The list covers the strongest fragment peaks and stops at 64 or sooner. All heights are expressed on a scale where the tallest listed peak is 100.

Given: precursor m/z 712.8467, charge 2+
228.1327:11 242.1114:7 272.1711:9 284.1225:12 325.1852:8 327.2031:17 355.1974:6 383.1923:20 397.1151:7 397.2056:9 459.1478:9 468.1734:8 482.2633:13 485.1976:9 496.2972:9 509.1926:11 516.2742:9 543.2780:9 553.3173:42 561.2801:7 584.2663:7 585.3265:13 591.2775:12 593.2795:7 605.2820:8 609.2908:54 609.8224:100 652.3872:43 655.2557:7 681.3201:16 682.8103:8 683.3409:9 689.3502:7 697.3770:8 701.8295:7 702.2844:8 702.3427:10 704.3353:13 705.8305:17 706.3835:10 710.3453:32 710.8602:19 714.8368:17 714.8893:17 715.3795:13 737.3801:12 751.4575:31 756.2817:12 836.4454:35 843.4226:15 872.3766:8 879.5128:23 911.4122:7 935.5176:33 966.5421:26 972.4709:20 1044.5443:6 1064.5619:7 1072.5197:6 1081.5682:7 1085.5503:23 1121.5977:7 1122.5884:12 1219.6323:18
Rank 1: GDGNDSQVVGHIAR
Posterior probability: 99%
Backbone bonds with an ion: 7 of 13
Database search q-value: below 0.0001
Precursor neutral mass: 1423.679 Da
Stretches of unproven order: G1-N4, H11-R14
Fragment assignments: y4 (496.2972); y5 +G (553.3173); y6 +V (652.3872); y7 +V (751.4575); y8 +Q (879.5128); y9 +S (966.5421); y10 +D (1081.5682); b5 (459.1478); b9 (872.3766); y10-NH3 (1064.5619); b8-NH3 (756.2817); p-NH3^2+ (704.3353); internal-QVV (327.2031)

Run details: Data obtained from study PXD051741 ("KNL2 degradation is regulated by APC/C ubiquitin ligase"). The sample was taken from Arabidopsis thaliana. Conditions of this sample: extract: IgG bead affinity purification, in-gel tryptic digest. The protease used was trypsin. The spectra were recorded on maXis.